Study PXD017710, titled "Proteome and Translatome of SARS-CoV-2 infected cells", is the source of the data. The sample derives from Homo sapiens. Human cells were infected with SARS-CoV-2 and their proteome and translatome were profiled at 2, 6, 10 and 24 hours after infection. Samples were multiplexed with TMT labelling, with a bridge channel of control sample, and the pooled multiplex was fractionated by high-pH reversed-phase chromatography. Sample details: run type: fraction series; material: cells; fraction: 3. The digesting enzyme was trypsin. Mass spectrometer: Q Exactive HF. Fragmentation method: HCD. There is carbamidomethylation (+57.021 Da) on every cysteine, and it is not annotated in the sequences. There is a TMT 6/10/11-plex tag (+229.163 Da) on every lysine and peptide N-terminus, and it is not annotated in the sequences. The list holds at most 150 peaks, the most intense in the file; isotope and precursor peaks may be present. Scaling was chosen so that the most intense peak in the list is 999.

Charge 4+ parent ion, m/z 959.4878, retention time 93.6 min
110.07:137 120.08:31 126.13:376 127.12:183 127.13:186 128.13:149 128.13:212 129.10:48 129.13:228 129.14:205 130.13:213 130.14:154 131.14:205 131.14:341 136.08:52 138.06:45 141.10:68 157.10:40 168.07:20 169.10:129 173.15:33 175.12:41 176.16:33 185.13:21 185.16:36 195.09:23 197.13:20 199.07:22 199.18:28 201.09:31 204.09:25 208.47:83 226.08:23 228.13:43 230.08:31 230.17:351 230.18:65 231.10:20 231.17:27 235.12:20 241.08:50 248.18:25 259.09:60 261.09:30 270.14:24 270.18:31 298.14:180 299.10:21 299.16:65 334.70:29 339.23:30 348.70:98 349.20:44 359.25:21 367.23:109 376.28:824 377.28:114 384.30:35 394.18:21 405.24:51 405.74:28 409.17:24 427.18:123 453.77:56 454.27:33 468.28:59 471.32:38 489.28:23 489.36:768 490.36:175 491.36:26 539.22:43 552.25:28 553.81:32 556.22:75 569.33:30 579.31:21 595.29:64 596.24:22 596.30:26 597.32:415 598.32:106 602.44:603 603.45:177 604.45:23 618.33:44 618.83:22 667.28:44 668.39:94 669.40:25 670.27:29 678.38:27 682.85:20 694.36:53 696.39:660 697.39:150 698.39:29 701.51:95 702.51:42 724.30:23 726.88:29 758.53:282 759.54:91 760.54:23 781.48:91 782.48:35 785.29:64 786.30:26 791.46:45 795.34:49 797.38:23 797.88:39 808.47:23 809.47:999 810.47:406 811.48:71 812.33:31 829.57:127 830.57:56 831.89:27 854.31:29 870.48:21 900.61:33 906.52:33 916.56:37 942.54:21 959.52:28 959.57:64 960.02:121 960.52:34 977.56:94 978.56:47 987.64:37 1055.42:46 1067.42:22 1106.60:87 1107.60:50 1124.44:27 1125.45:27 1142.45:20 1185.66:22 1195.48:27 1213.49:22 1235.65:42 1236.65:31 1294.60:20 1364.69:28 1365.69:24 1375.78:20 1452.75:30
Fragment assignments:
376.28  y1 +K
489.36  y2 +I
602.44  y3 +L
701.51  y4 +V
758.53  y5 +G
829.57  y6 +A
900.61  y7 +A
987.64  y8 +S
1375.78  y12
367.23  b1 +H
468.28  b2 +T
597.32  b3 +E
299.16  b3^2
696.39  b4 +V
348.70  b4^2
809.47  b5 +L
405.24  b5^2
906.52  b6 +P
453.77  b6^2
977.56  b7 +A
489.28  b7^2
1106.60  b8 +E
553.81  b8^2
1235.65  b9 +E
618.33  b9^2
1364.69  b10 +E
682.85  b10^2
797.38  b12^2 +ND
1294.60  b24^2
359.25  y1-NH3
579.31  b3-H2O
678.38  b4-H2O
791.46  b5-H2O
831.89  b13-H2O^2
339.23  a1
569.33  a3
668.39  a4
781.48  a5
129.10  internal-GV-CO
141.10  internal-PA-CO
157.10  internal-GV
169.10  internal-PA
195.09  internal-HG
201.09  internal-AE
228.13  internal-AGV
230.08  internal-ND
231.10  internal-TE
241.08  internal-EE-H2O
259.09  internal-EE
261.09  internal-ME
270.18  internal-GVL
298.14  internal-PAE
427.18  internal-PAEE
556.22  internal-PAEEE
670.27  internal-PAEEEN
110.07  H immonium
230.17  tag ion
126.13  tag reporter
127.12  tag reporter
127.13  tag reporter
128.13  tag reporter
128.13  tag reporter
129.13  tag reporter
129.14  tag reporter
130.13  tag reporter
130.14  tag reporter
131.14  tag reporter
131.14  tag reporter
231.17  tag ion 13C
349.20  b4^2 13C
377.28  y1 13C
405.74  b5^2 13C
454.27  b6^2 13C
490.36  y2 13C
491.36  y2 13C2
598.32  b3 13C
603.45  y3 13C
604.45  y3 13C2
618.83  b9^2 13C
669.40  a4 13C
697.39  b4 13C
698.39  b4 13C2
702.51  y4 13C
759.54  y5 13C
760.54  y5 13C2
782.48  a5 13C
797.88  b12^2 13C
810.47  b5 13C
811.48  b5 13C2
830.57  y6 13C
978.56  b7 13C
1107.60  b8 13C
1236.65  b9 13C
1365.69  b10 13C
Suggested sequence: HTEVLPAEEENDSLGADGTHGAGAMESAAGVLIK - 99%
Mods: only the fixed ones; Elemental formula: C157[13C]8H266N42[15N]2O58S; Calculated monoisotopic mass: 3833.9147 Da; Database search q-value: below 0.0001; Organism: Homo sapiens; Order taken from the database: N11-D12, S13-A22, G23-A24, M25-E26